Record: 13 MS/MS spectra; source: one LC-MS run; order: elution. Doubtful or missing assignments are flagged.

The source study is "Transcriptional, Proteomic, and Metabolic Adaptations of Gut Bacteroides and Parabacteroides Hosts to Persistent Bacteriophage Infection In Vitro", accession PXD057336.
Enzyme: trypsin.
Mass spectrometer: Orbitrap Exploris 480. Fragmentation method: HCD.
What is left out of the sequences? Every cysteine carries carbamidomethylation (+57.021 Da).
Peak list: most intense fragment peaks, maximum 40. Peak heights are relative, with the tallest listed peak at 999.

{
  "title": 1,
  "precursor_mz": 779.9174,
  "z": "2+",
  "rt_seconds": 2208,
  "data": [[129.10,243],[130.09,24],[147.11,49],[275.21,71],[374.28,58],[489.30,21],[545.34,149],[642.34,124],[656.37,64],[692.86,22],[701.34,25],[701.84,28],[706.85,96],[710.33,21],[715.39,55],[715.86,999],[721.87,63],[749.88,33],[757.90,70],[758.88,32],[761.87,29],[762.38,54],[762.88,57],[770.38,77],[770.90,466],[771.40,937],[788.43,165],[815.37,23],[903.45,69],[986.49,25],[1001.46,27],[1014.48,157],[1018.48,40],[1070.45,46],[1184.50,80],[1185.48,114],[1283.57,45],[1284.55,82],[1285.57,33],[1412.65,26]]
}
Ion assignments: 771.40: b7+; 770.90: p-H2O++; 129.10: y1-H2O+; 788.43: y6+; 1014.48: b9+; 545.34: y4+; 642.34: b11++; 706.85: b12++; 903.45: y7+; 656.37: b6+; 147.11: y1+; 1018.48: y8+; 986.49: a9+; 130.09: y1-NH3+
Sequence: IATVRDDNELREK
Assignment confidence: probable, 90%
Modifications: none
Precursor error: +5.9 ppm
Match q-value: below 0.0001
Likely co-fragmented peptide: DRYFQSGTNDVKK, 2+, precursor 779.39. Ions: 275.21: y2+; 374.28: y3+; 489.30: y4+; 710.33: b5+; 1184.50: b10+

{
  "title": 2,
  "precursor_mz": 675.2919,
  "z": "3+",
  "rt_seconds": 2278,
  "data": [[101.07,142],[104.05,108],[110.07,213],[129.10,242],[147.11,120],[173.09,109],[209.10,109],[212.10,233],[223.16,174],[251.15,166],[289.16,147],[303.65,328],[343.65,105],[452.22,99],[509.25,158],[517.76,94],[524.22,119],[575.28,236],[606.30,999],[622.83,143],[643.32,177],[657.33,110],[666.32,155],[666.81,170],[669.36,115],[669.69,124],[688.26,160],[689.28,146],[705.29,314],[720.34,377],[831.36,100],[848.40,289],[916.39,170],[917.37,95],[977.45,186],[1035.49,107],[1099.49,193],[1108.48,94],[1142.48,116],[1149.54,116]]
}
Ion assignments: 606.30: y6+; 720.34: y7+; 303.65: y6++; 705.29: b6+; 848.40: y8+; 212.10: int NP; 977.45: y9+; 916.39: b8+; 688.26: b6-NH3+; 509.25: y5+; 289.16: y3+; 101.07: imm(Q); 524.22: b9++; 104.05: imm(M); 452.22: y4+; 1108.48: y10+
Sequence: KEM[+15.9949]DANPNMEQNPGYGGR
Assignment confidence: secure, 99%
Modifications: oxidation on M3
Precursor error: +0.7 ppm
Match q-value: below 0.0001

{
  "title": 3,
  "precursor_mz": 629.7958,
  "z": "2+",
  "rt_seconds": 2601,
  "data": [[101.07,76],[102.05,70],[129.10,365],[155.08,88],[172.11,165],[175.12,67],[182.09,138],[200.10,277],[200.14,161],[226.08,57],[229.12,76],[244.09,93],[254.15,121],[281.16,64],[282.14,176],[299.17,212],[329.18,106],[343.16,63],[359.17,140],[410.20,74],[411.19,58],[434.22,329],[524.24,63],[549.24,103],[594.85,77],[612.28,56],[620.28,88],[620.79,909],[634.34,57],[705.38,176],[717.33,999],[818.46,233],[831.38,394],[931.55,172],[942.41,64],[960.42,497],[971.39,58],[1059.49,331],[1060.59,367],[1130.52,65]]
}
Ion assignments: 717.33: y7+; 620.79: p-H2O++; 960.42: y9+; 831.38: y8+; 1059.49: y10+; 434.22: y4+; 200.10: b2+; 299.17: b3+; 282.14: b3-NH3+; 172.11: a2+; 359.17: y7++; 182.09: b2-H2O+; 549.24: y5+; 244.09: int EN; 620.28: y6+; 101.07: a1+; 229.12: int VE; 410.20: b4-H2O+; 102.05: imm(E); 175.12: y1+; 1130.52: y11+; 281.16: b3-H2O+; 942.41: y9-H2O+; 524.24: b5-H2O+; 343.16: int VEN; 411.19: b4-NH3+; 226.08: int EN-H2O
Sequence: QAVENPADGAMR
Assignment confidence: secure, 99%
Modifications: none
Precursor error: -0.1 ppm
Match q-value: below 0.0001
Likely co-fragmented peptide: AKEIIATVSAEK, 2+, precursor 630.36. Ions: 200.14: b2+; 329.18: b3+; 634.34: y6+; 705.38: y7+; 818.46: y8+; 931.55: y9+; 1060.59: y10+

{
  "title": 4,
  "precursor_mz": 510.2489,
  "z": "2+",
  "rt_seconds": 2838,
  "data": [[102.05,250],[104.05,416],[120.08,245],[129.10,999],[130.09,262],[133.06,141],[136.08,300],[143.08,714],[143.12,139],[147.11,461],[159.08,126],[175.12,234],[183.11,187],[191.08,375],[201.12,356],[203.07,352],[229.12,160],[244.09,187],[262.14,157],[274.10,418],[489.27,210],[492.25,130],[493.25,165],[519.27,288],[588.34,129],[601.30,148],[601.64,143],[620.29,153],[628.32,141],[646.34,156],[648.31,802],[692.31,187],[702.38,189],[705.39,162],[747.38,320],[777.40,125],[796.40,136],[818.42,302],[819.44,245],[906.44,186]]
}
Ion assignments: 129.10: y1-H2O+; 147.11: y1+; 104.05: imm(M); 130.09: y1-NH3+; 102.05: a1+; 489.27: y4+; 702.38: y6+; 262.14: y2+; 588.34: y5+; 159.08: a2+
Sequence: EGMNVNLDK
Assignment confidence: probable, 90%
Modifications: none
Precursor error: +7.7 ppm
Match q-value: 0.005
Likely co-fragmented peptide: SDAVEASWR, 2+, precursor 510.74. Ions: 175.12: y1+; 203.07: b2+; 274.10: b3+; 519.27: y4+; 648.31: y5+; 747.38: y6+; 818.42: y7+

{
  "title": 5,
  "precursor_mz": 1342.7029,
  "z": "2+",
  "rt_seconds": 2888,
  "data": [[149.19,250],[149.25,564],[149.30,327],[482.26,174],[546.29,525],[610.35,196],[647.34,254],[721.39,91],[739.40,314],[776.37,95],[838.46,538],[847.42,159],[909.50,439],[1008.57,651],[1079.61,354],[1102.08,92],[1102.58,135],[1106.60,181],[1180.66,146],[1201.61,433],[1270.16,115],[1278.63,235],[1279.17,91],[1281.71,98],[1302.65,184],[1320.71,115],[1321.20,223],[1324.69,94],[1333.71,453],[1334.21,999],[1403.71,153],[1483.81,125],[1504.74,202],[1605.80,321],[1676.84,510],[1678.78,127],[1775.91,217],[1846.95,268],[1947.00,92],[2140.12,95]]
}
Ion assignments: 1334.21: p-H2O++ M+1; 1008.57: b10+; 838.46: b8+; 546.29: y5+; 1676.84: y16+; 1333.71: p-H2O++; 909.50: b9+; 1201.61: y11+; 1079.61: b11+; 1605.80: y15+; 739.40: b7+; 1846.95: y18+; 647.34: y6+; 1775.91: y17+; 1504.74: y14+; 610.35: b6+; 1302.65: y12+; 482.26: b5+; 847.42: y8+; 1403.71: y13+; 1180.66: b12+; 1102.58: y21++ M+1; 1483.81: b15+; 1281.71: b13+; 776.37: y7+; 1102.08: y21++; 721.39: b7-H2O+
Sequence: APIAEKEVAVATTTTPEKAETPNSTK
Assignment confidence: secure, 99%
Modifications: none
Precursor error: -0.1 ppm
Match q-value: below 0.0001
Protein's organism: Bacteroides intestinalis

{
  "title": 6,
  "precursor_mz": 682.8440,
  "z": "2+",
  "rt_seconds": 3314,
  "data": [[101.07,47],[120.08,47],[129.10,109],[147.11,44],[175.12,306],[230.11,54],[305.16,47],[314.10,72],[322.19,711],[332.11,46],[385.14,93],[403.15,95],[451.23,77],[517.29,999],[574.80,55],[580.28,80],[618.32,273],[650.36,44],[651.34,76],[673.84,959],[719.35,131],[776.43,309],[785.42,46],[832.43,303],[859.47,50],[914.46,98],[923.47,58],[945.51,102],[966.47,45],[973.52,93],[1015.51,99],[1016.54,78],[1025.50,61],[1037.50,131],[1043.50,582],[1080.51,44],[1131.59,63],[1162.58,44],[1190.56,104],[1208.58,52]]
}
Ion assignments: 517.29: y8++; 673.84: p-H2O++; 322.19: y2+; 1043.50: b9+; 175.12: y1+; 832.43: y6-NH3+; 618.32: y10++; 719.35: y5-NH3+; 1190.56: b10+; 945.51: y7-NH3+; 1015.51: a9+; 914.46: b8+; 403.15: b4+; 385.14: b4-H2O+; 580.28: y4+; 1016.54: y8-NH3+; 451.23: y3+; 314.10: b3-H2O+; 1131.59: y9-NH3+; 1025.50: b9-H2O+; 574.80: y9++; 120.08: imm(F); 305.16: y2-NH3+; 332.11: b3+; 785.42: b7+
Sequence: ESDAILREEFR
Assignment confidence: secure, 99%
Modifications: none
Precursor error: +0.2 ppm
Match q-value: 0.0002
Likely co-fragmented peptide: AASVNM[+15.9949]PYVIER, 2+, precursor 683.35. Ions: 230.11: b3+; 776.43: y6+; 923.47: y7+; 1037.50: y8+

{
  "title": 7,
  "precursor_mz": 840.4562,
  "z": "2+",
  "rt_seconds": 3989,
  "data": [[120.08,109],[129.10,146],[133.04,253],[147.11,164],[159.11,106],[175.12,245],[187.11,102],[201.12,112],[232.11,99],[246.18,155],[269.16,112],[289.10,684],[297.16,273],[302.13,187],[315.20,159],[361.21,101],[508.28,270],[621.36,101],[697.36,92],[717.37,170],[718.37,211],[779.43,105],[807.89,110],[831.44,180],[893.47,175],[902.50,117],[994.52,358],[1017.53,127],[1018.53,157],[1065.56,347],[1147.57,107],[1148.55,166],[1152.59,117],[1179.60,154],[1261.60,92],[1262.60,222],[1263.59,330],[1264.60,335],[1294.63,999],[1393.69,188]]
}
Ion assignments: 994.52: y10+; 831.44: p-H2O++; 893.47: y9+; 147.11: y1+; 129.10: y1-H2O+; 1152.59: y12+; 201.12: b2+; 1147.57: b12+
Sequence: LSEVVASTM[+15.9949]VGGATLTK
Assignment confidence: probable, 85%
Modifications: oxidation on M9
Precursor error: +9.9 ppm
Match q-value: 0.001
Protein's organism: Bacteroides intestinalis

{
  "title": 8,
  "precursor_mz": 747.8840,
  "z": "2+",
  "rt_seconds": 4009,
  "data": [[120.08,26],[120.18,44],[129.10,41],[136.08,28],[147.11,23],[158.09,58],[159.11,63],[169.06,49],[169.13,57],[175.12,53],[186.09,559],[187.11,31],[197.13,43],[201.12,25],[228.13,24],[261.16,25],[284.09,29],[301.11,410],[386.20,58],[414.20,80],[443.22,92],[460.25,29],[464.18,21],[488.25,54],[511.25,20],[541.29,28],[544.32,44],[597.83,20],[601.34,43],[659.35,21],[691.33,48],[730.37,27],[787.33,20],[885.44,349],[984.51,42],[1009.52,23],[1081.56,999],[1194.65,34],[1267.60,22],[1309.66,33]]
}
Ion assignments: 1081.56: y9+; 186.09: b2+; 301.11: b3+; 885.44: y7+; 443.22: y7++; 414.20: b4+; 386.20: a4+; 158.09: a2+; 169.13: int PV-CO; 175.12: y1+; 169.06: b2-NH3+; 544.32: y4+; 197.13: int PV; 984.51: y8+; 1194.65: y10+; 1309.66: y11+; 284.09: b3-NH3+; 541.29: y9++; 659.35: y5+; 597.83: y10++; 511.25: b5+
Sequence: NADIPVPEDLQQR
Assignment confidence: secure, 99%
Modifications: none
Precursor error: +4.0 ppm
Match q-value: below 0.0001

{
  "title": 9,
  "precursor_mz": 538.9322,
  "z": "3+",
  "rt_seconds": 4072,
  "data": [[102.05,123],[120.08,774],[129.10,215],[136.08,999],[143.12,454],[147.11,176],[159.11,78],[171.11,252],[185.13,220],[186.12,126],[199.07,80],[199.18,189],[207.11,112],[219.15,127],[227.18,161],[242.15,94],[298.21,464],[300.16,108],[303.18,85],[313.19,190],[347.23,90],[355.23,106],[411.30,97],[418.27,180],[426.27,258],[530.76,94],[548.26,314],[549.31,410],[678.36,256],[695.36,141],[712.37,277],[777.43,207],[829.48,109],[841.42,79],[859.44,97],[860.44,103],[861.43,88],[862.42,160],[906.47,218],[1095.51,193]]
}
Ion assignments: 136.08: imm(Y); 120.08: imm(F); 548.26: y10++; 129.10: y1-H2O+; 1095.51: y10+; 147.11: y1+
Sequence: YGISVPDGSAFDMKK
Assignment confidence: uncertain, 60%
Likely co-fragmented peptide: ESFYMASLK, 2+, precursor 538.26. Ions: 347.23: y3+; 418.27: y4+; 712.37: y6+; 859.44: y7+

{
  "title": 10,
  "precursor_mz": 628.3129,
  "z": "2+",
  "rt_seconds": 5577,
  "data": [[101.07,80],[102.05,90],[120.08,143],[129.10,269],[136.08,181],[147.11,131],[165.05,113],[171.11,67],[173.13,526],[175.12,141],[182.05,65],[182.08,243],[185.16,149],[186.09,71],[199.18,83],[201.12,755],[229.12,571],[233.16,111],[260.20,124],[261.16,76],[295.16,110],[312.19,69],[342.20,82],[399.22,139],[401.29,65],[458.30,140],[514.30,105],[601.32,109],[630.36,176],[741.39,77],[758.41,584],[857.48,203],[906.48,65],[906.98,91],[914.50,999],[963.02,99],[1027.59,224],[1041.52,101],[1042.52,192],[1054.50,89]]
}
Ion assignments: 182.08: y1+; 136.08: imm(Y); 120.08: imm(F); 233.16: a2+; 295.16: y2+; 102.05: imm(E); 101.07: imm(Q); 261.16: b2+
Sequence: LFTEVGQGELY
Assignment confidence: probable, 90%
Modifications: none
Precursor error: -1.6 ppm
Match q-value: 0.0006
Likely co-fragmented peptide: DLLGVQNDLLR, 2+, precursor 628.35. Ions: 175.12: y1+; 229.12: b2+; 342.20: b3+; 399.22: b4+; 401.29: y3+; 630.36: y5+; 758.41: y6+; 857.48: y7+; 914.50: y8+; 1027.59: y9+

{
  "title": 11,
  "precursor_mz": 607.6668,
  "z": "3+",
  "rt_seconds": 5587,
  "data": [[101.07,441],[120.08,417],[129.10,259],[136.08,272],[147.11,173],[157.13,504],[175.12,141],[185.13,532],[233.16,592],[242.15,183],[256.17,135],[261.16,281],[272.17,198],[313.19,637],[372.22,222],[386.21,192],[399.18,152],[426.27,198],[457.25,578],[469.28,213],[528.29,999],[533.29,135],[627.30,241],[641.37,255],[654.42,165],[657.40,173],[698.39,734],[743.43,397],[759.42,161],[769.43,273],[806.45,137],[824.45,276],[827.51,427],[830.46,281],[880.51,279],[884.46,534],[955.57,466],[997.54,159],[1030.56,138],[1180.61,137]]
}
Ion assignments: 528.29: y5+; 698.39: y7+; 313.19: b3+; 457.25: y4+; 884.46: y9+; 185.13: b2+; 157.13: a2+; 101.07: imm(Q); 824.45: b8+; 769.43: y8+; 641.37: y6+; 627.30: int PSDVID; 272.17: y2+; 426.27: b4+; 386.21: y3+; 242.15: int IQ; 997.54: y10+; 399.18: int PSDV; 175.12: y1+; 1180.61: b12+; 256.17: int LAA
Sequence: AIQLPSDVIDAGLAANPR
Assignment confidence: secure, 99%
Modifications: none
Precursor error: -0.4 ppm
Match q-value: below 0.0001

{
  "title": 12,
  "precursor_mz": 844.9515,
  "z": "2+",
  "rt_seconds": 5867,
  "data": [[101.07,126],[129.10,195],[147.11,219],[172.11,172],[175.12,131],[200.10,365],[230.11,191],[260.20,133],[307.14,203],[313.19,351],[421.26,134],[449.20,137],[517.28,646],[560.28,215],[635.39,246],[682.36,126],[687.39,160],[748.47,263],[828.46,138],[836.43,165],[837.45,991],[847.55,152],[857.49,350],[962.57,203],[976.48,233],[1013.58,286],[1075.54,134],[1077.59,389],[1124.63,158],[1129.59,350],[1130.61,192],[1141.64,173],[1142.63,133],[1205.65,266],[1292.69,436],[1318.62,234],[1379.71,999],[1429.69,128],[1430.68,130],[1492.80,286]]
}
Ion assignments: 517.28: y4+; 857.49: y8+; 1013.58: y10+; 147.11: y1+; 307.14: y2+; 129.10: y1-H2O+; 1141.64: y11+; 836.43: p-NH3++; 687.39: y6+; 1124.63: y11-NH3+; 449.20: b4+; 101.07: imm(Q)
Sequence: VDSFVQGVGLGLPICK
Assignment confidence: probable, 90%
Modifications: only the fixed ones
Precursor error: -4.9 ppm
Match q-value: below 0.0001

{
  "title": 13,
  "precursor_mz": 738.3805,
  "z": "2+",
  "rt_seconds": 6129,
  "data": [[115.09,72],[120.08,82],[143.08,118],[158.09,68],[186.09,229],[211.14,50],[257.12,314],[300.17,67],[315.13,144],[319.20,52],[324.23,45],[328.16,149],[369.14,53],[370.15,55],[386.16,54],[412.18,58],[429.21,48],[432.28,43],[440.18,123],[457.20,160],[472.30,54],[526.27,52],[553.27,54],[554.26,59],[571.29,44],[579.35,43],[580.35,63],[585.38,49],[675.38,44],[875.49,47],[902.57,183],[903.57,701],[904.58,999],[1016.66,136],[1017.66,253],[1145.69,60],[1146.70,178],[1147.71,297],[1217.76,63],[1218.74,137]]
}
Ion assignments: 120.08: imm(F); 158.09: y1-NH3+; 875.49: y8+; 675.38: y6+
Sequence: [-17.0265]-QLFNDSLNTTLAR
Assignment confidence: uncertain, 60%